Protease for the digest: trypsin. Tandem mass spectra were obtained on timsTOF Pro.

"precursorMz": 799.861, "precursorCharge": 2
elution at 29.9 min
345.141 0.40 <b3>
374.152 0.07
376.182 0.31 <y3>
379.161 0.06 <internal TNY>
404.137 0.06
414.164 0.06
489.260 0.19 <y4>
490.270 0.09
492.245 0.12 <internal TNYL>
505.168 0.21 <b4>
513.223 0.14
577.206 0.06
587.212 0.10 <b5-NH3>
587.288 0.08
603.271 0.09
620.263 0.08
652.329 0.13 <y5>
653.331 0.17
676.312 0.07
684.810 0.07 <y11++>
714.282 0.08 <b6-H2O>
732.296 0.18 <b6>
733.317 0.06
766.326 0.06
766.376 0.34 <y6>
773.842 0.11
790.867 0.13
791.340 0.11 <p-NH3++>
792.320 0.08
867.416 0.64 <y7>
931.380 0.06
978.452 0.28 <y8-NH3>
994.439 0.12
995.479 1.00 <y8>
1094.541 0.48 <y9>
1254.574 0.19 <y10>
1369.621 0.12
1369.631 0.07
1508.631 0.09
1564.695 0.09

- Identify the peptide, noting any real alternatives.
  TENC[Carbamidomethyl]VQTNYLNDK
Confidence: almost certain, 99%

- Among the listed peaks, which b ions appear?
  b3, b4 and b6.